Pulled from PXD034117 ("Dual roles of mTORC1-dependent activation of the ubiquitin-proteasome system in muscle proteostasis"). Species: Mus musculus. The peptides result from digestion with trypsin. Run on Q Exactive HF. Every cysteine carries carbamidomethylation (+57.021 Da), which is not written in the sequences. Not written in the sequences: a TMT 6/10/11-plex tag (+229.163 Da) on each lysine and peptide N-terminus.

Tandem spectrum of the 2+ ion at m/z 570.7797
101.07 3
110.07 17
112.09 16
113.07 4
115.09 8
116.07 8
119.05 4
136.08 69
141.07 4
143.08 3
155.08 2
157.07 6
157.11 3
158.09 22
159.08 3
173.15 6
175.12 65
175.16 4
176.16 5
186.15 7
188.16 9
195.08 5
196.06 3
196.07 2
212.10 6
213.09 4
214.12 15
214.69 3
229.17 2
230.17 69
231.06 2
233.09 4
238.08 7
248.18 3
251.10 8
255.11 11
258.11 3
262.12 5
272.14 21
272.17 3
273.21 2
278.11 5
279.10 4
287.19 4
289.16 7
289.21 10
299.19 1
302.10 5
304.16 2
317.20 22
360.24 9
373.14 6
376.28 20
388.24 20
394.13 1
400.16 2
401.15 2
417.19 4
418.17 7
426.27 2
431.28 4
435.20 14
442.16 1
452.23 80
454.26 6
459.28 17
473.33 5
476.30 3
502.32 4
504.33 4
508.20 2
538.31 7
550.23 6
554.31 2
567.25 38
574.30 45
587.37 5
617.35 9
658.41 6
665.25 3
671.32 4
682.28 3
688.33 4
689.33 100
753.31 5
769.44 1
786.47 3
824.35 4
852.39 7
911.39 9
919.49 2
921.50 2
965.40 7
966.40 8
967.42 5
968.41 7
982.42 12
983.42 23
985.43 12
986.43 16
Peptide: SAADDYNR [near certain]
Mods: only the fixed ones; Monoisotopic mass: 1139.5410 Da; Bonds covered: 7 of 7; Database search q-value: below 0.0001; Species: Mus musculus
Identified fragments:
imm R-NH3	112.09
internal AA-CO	115.09
imm Y	136.08
internal AA	143.08
y1-H2O	157.11
y1-NH3	158.09
y1	175.12
intact tag	230.17
internal DD	231.06
internal DY-CO	251.10
internal AAD	258.11
y2-NH3	272.14
internal YN	278.11
internal DY	279.10
y2	289.16
a1	289.21
internal ADD	302.10
b1	317.20
a2	360.24
internal AADD	373.14
b2	388.24
internal DDY	394.13
a3	431.28
y3-NH3	435.20
y3	452.23
b3	459.28
y4-NH3	550.23
y4	567.25
b4	574.30
y5-NH3	665.25
b5-H2O	671.32
y5	682.28
b5	689.33
y6	753.31
y7	824.35
b6	852.39